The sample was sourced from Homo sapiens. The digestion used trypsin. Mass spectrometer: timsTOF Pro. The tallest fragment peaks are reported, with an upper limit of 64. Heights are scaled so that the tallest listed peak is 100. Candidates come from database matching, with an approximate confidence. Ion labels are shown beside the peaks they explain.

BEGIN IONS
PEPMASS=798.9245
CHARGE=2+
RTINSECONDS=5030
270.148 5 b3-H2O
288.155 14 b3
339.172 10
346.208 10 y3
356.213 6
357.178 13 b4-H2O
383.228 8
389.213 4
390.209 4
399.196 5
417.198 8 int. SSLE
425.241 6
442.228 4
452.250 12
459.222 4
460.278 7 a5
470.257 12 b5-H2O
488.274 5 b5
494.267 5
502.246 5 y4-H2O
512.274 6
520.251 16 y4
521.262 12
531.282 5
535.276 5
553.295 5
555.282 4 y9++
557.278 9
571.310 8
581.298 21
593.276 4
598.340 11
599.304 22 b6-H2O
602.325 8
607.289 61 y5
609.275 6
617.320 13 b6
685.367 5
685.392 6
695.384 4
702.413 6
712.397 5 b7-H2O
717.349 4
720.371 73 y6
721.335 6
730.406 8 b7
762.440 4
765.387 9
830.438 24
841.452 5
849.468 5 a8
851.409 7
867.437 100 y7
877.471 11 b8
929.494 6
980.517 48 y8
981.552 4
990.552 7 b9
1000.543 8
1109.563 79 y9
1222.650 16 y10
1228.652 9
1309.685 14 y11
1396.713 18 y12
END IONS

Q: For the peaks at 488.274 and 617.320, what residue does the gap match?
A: Gap of 129.046 observed, consistent with residue mass 129.043 for glutamate (E).

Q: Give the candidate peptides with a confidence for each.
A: SLSSLELFLSC[+71.0371]AQK
P(correct): 99%

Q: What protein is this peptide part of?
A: Coiled-coil domain-containing protein 91 (CCDC91, Q7Z6B0), residues 414 to 427.

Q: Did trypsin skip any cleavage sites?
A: The peptide contains none.